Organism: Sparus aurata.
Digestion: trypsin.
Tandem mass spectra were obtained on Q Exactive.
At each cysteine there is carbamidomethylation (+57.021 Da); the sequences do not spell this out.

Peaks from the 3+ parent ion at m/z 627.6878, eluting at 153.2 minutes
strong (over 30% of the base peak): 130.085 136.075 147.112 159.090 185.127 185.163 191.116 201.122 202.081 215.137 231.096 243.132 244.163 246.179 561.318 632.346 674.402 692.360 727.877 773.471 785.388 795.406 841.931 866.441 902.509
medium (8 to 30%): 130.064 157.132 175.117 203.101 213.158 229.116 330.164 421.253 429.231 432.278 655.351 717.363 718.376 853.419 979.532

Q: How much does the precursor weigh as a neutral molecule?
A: A neutral mass of 1880.042 Da follows from (m/z − 1.00728) × 3.

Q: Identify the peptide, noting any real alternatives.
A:
* NPHVALYALEVLESVVK - very high

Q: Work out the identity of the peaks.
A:
- 136.075: imm Y
- 866.441: b8
- 773.471: y7
- 674.402: y6
- 147.112: y1
- 795.406: b7
- 243.132: int. LE
- 632.346: b6
- 130.085: y1-NH3
- 902.509: y8
- 246.179: y2
- 215.137: int. LE-CO
- 561.318: y5
- 201.122: int. EV-CO
- 185.127: int. AL
- 185.163: int. VL-CO
- 432.278: y4
- 213.158: int. VL
- 157.132: int. AL-CO
- 229.116: int. EV
- 979.532: b9
- 429.231: int. VLES
- 330.164: int. LES
- 421.253: int. HVAL

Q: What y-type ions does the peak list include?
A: y1, y2, y4, y5, y6, y7 and y8.

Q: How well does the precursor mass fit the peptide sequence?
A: The calculated m/z comes out at 627.6875, for an error of +0.4 ppm.

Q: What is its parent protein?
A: Hepatocyte growth factor-regulated tyrosine kinase substrate (HGS, A0A671YZJ3), residues 50 to 66.